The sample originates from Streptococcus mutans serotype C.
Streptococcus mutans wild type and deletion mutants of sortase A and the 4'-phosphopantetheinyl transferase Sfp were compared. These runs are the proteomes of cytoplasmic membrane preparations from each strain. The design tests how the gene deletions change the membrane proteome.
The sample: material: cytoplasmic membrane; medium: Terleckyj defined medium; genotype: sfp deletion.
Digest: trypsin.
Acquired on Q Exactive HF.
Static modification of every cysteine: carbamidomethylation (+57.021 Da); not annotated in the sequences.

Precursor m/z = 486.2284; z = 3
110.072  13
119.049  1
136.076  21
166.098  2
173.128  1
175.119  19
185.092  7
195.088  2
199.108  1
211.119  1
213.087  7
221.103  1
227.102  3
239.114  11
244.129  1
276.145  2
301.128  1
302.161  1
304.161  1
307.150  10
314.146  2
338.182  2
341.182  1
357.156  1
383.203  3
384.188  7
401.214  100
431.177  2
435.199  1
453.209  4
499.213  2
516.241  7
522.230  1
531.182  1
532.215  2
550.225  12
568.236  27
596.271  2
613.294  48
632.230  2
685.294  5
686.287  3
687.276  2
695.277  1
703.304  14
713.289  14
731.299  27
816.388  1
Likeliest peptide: HTVDDYIPDPER, high
Modified residues: none
Precursor error: +0.2 ppm
Intensity explained: 92%
Bond coverage: 10 of 11
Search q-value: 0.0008
Protein match: Elongation factor Tu (tuf, P72483)
Residues: 197-208
Order not shown by the fragments: H1-T2
Peak assignments:
110.072  13 immonium H
119.049  1 n/a
136.076  21 immonium Y
166.098  2 n/a
173.128  1 n/a
175.119  19 y1
185.092  7 int. PD-CO
195.088  2 n/a
199.108  1 int. PE-CO
211.119  1 a2
213.087  7 int. PD
221.103  1 b2-H2O
227.102  3 int. PE
239.114  11 b2
244.129  1 n/a
276.145  2 n/a
301.128  1 n/a
302.161  1 n/a
304.161  1 y2
307.150  10 y5++
314.146  2 n/a
338.182  2 b3
341.182  1 n/a
357.156  1 n/a
383.203  3 y3-H2O
384.188  7 y3-NH3
401.214  100 y3
431.177  2 int. TVDD
435.199  1 b4-H2O
453.209  4 b4
499.213  2 y4-NH3
516.241  7 y4
522.230  1 n/a
531.182  1 n/a
532.215  2 n/a
550.225  12 b5-H2O
568.236  27 b5
596.271  2 y5-NH3
613.294  48 y5
632.230  2 n/a
685.294  5 n/a
686.287  3 n/a
687.276  2 n/a
695.277  1 n/a
703.304  14 a6
713.289  14 b6-H2O
731.299  27 b6
816.388  1 n/a